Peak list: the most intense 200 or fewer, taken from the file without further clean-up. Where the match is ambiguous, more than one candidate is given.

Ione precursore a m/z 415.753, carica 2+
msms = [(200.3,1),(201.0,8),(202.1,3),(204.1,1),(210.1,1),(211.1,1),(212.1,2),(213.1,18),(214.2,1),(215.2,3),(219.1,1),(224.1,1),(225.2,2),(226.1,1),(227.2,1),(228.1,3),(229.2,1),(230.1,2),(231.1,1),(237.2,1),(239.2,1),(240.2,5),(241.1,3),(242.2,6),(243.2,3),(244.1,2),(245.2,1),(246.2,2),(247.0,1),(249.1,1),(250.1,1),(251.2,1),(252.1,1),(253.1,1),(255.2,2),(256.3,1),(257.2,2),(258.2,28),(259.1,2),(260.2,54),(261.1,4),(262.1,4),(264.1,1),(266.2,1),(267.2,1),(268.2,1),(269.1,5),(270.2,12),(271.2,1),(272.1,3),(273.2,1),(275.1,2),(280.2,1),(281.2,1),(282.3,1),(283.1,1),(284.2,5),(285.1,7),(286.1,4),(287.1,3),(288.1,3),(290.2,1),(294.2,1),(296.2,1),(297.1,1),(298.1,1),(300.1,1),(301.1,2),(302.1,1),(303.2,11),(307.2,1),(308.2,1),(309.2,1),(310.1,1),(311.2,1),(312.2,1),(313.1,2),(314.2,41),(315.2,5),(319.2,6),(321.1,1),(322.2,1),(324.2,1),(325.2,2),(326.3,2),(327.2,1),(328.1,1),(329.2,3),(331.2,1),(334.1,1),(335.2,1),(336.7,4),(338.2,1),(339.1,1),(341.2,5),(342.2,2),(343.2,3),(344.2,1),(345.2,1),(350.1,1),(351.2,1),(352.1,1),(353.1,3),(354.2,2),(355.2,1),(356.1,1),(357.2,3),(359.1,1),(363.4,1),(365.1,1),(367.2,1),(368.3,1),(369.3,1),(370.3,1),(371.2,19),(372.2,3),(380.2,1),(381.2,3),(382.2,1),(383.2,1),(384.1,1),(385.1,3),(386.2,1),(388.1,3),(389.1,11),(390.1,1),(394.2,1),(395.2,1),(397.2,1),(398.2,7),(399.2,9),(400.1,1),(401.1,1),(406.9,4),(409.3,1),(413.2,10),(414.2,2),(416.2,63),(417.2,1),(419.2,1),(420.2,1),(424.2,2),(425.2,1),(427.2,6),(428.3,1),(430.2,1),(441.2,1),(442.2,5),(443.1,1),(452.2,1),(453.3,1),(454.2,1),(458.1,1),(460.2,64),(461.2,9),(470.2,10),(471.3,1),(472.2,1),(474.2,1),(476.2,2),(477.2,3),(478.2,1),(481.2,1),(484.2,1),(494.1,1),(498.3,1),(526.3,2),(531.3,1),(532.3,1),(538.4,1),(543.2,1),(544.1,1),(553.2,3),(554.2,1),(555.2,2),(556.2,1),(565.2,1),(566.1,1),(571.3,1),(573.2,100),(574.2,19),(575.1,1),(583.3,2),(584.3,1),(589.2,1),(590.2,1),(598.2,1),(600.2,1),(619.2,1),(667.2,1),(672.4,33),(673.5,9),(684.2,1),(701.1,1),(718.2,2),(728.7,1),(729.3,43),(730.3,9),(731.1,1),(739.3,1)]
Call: TGVIAEIK (99%)
Mods: none
Elemental formula: C37H67N9O12
Calculated mass: 829.4909 Da
Bonds covered: 6 of 7
Protein: N-acetylcysteine deacetylase (scmP, P54955)
Residues: 53-60
Protein's organism: Bacillus subtilis
Measured neutral mass: 829.491 Da
Residues whose order the peaks leave open: I7-K8
Peak annotations:
230.1: a3
258.2: b3
260.2: y2
353.1: b4-H2O
371.2: b4
389.1: y3
390.1: y3 13C
460.2: y4
461.2: y4 13C
553.2: b6-H2O
554.2: b6-H2O 13C
573.2: y5
574.2: y5 13C
672.4: y6
673.5: y6 13C
729.3: y7
730.3: y7 13C

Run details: The biological source of the sample is Bacillus subtilis subsp. subtilis NCIB 3610 = ATCC 6051 = DSM 10. Experimental condition: strain: NCIB 3610; material: pellicle biofilm cells; time: 28 h. The protein sample was treated with trypsin for digestion. Fragmented by HCD. Expect fragment mass errors of up to 0.5 m/z.